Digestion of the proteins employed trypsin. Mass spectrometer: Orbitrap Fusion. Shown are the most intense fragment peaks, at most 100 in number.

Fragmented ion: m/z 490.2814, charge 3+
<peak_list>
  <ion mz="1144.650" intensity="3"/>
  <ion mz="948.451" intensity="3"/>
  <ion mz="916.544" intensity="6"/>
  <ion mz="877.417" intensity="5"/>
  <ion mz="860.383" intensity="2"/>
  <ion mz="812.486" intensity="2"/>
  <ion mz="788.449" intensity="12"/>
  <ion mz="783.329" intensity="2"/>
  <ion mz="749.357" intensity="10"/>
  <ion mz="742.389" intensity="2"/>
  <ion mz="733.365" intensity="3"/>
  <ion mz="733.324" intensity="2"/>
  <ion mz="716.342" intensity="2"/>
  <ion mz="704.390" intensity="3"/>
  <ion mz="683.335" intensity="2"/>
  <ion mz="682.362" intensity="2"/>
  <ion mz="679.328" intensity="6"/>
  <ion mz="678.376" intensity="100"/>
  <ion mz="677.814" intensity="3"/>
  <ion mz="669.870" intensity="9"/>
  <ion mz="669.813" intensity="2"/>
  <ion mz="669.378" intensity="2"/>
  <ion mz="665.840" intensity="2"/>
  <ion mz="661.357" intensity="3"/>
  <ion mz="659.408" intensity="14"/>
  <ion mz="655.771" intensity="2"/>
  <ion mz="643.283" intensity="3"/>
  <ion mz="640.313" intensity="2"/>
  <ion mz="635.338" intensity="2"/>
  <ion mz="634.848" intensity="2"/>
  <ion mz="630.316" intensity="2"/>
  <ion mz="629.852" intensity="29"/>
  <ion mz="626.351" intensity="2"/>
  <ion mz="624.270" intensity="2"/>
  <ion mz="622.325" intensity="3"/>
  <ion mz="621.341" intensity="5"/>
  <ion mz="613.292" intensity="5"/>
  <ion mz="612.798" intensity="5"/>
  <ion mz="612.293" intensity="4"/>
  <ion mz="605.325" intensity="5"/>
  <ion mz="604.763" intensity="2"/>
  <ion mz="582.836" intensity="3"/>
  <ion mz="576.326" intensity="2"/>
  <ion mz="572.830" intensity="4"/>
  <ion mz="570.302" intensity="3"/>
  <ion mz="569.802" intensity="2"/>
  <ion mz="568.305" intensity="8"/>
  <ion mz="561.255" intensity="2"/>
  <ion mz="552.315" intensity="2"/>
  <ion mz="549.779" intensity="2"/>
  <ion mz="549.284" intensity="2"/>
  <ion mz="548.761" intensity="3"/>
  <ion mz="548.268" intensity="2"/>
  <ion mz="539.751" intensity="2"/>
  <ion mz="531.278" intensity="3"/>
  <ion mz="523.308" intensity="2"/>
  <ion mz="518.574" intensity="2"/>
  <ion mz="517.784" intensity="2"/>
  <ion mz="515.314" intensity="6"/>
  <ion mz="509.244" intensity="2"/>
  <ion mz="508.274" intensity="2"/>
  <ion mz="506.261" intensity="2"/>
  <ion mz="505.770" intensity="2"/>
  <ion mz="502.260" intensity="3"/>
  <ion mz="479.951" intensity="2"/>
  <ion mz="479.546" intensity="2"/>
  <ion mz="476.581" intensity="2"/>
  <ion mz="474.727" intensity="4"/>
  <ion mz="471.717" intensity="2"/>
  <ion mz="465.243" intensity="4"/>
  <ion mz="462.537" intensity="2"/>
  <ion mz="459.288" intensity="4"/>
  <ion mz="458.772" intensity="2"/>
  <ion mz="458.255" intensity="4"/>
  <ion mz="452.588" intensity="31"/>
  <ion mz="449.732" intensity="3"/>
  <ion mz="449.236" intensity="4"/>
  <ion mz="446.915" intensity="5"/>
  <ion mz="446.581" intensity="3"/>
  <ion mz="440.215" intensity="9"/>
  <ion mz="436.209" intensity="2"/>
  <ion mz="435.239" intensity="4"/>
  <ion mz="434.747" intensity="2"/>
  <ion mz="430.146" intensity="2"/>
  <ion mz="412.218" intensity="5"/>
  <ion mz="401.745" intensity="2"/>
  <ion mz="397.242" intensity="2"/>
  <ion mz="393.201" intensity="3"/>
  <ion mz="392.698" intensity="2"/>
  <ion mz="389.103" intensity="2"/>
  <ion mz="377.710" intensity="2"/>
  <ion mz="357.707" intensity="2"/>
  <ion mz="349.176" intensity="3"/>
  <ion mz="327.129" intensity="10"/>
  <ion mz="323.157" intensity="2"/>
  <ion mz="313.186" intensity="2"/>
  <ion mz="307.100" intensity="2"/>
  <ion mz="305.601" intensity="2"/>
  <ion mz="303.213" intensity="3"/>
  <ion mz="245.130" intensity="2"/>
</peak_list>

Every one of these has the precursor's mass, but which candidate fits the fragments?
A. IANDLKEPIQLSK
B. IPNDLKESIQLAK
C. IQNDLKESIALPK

IPNDLKESIQLAK, labeled B. Matched ions (b and y): 1 for A, 15 for B and 1 for C.

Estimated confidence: almost certain, 99%
Explained peaks: [(313.186, "int. QLA"), (327.129, "int. PND"), (412.218, "a4"), (440.215, "b4"), (449.236, "b8++"), (452.588, "y12+++"), (458.255, "int. LKES"), (458.772, "y8++"), (459.288, "y4"), (505.770, "b9++"), (515.314, "y9++"), (568.305, "int. PNDLK"), (569.802, "b10++"), (570.302, "b10++ 13C"), (572.830, "y10++"), (621.341, "y11-NH3++"), (626.351, "b11++"), (629.852, "y11++"), (659.408, "y6"), (669.378, "y12-H2O++"), (669.870, "y12-NH3++"), (678.376, "y12++"), (788.449, "y7"), (916.544, "y8"), (1144.650, "y10")]